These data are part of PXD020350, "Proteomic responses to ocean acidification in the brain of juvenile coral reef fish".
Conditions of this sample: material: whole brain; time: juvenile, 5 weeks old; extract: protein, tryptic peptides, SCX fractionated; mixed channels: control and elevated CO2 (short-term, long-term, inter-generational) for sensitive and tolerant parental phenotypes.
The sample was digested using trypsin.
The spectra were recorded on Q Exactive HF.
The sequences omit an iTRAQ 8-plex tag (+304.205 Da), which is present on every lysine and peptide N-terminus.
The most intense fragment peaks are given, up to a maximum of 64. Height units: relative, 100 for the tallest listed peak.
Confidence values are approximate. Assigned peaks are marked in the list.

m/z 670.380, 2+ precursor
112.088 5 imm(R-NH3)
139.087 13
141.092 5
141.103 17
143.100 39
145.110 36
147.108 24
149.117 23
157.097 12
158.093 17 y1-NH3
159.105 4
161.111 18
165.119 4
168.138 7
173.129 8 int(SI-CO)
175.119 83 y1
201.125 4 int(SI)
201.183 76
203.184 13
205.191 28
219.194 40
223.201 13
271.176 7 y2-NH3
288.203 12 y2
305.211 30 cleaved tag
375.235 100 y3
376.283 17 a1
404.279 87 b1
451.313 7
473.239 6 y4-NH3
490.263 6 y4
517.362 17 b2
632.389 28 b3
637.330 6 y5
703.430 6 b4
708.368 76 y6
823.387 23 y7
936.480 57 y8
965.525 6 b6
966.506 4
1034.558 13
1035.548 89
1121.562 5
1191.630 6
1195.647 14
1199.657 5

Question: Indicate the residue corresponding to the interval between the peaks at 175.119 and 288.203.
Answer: Observed 113.084, residue mass 113.084, matched to leucine or isoleucine (L/I).

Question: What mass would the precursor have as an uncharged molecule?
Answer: From (m/z − 1.00728) × 2 we get 1338.745 Da.

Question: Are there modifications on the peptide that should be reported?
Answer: Negative.

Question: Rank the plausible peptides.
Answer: VIDAFDSIR, 99%

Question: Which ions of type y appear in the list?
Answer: y1, y2, y3, y4, y5, y6, y7 and y8.

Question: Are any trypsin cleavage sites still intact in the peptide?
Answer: None.